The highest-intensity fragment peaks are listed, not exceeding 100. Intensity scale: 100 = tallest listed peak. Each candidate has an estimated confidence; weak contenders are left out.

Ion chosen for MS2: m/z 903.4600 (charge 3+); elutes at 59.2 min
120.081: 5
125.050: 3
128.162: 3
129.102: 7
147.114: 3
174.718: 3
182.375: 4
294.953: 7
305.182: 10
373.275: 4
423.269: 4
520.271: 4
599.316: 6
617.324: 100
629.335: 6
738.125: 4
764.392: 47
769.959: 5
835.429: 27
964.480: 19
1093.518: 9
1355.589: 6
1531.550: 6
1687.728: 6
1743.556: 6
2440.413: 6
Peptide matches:
1. KAAQTELGQQILADFEEAFPSQGTK via the M+1 peak | fairly confident
Elemental formula: C119H187N31O41
Cleavages seen: 8 of 24
From protein: Vacuolar protein sorting-associated protein 53 homolog (VPS53, Q5VIR6)
Position in protein: 205-229
Organism: Homo sapiens
Precursor neutral mass: 2707.358 Da (M+1 peak)
Annotation: immonium F at 120.081 | y1-18 at 129.102 | y1 at 147.114 | y3 at 305.182 | y5 at 520.271 | y6-18 at 599.316 | y6 at 617.324 | y7 at 764.392 | y8 at 835.429 | y9 at 964.480 | y10 at 1093.518

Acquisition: Sample species: Homo sapiens. The technique used to fragment the peptides was HCD.